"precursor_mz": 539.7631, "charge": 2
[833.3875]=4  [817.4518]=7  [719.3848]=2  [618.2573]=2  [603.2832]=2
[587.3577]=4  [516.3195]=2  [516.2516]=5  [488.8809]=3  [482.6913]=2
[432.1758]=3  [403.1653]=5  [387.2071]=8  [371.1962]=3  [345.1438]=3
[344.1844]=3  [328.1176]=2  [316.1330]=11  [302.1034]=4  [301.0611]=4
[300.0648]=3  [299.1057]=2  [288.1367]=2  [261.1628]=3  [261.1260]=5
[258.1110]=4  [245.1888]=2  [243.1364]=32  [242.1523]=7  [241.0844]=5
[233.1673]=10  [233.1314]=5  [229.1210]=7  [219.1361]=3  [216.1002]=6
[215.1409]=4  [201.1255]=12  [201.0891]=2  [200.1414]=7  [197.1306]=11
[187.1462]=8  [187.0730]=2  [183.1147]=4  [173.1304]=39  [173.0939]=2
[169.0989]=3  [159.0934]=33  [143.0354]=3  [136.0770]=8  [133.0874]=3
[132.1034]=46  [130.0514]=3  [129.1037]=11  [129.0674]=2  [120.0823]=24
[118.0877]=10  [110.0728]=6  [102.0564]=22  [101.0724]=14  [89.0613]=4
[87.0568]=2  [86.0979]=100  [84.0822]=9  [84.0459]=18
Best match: SLWESSQEL (0.99)
Calculated monoisotopic mass: 1077.4979 Da
Cleavages seen: 5 of 8
Protein match: Cohesin subunit SA-1 (STAG1, Q8WVM7)
Position in protein: 487-495
Protein's organism: Homo sapiens
Stretches of unproven order: S1-L2, S6-E8
Peak assignments:
[833.3875]=4[?]  [817.4518]=7[?]  [719.3848]=2[?]  [618.2573]=2[?]  [603.2832]=2[b(5)]
[587.3577]=4[?]  [516.3195]=2[?]  [516.2516]=5[b(4)]  [488.8809]=3[?]  [482.6913]=2[?]
[432.1758]=3[internal-ESSQ]  [403.1653]=5[internal-WES]  [387.2071]=8[b(3)]  [371.1962]=3[y(3)-H2O]  [345.1438]=3[internal-SQE]
[344.1844]=3[?]  [328.1176]=2[?]  [316.1330]=11[internal-WE]  [302.1034]=4[?]  [301.0611]=4[?]
[300.0648]=3[?]  [299.1057]=2[?]  [288.1367]=2[internal-WE-CO]  [261.1628]=3[?]  [261.1260]=5[?]
[258.1110]=4[internal-QE]  [245.1888]=2[?]  [243.1364]=32[y(2)-H2O]  [242.1523]=7[?]  [241.0844]=5[?]
[233.1673]=10[?]  [233.1314]=5[?]  [229.1210]=7[?]  [219.1361]=3[?]  [216.1002]=6[internal-SQ]
[215.1409]=4[?]  [201.1255]=12[b(2)]  [201.0891]=2[?]  [200.1414]=7[?]  [197.1306]=11[?]
[187.1462]=8[?]  [187.0730]=2[?]  [183.1147]=4[b(2)-H2O]  [173.1304]=39[a(2)]  [173.0939]=2[?]
[169.0989]=3[?]  [159.0934]=33[W immonium]  [143.0354]=3[?]  [136.0770]=8[?]  [133.0874]=3[?]
[132.1034]=46[y(1)]  [130.0514]=3[?]  [129.1037]=11[?]  [129.0674]=2[?]  [120.0823]=24[?]
[118.0877]=10[?]  [110.0728]=6[?]  [102.0564]=22[E immonium]  [101.0724]=14[Q immonium]  [89.0613]=4[?]
[87.0568]=2[?]  [86.0979]=100[L/I immonium]  [84.0822]=9[?]  [84.0459]=18[E-H2O immonium]

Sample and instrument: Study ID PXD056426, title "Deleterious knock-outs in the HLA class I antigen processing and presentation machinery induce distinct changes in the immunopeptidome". Species sampled: Homo sapiens. Undigested sample; no protease applied. The measurements used Q Exactive HF as the mass spectrometer and HCD for fragmentation.